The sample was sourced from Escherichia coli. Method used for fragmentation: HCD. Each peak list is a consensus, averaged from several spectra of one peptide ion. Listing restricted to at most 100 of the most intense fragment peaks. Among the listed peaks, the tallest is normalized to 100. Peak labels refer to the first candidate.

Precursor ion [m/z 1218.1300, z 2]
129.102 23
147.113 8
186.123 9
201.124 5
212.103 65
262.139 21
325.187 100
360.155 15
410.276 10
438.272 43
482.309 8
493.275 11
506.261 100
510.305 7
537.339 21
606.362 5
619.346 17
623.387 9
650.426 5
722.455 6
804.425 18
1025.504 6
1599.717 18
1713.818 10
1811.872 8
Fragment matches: 147.113 = y1, 262.139 = y2, 506.261 = y4, 619.346 = y5, 804.425 = y7, 1811.872 = y16, 186.123 = b2, 129.102 = y1-H2O, 493.275 = b5-H2O, 606.362 = b6-H2O, 360.155 = internal PFD
Peptide matches:
  GKPN[+0.9840]IIVLTMDDLGYGQLPFDK (prob. 90%)
Mods: deamidation on N4 | Monoisotopic mass: 2434.2454 Da | Intensity explained: 43% | Protein: Uncharacterized sulfatase YdeN (ydeN, P77318) | Location: 56-77 | Organism: Escherichia coli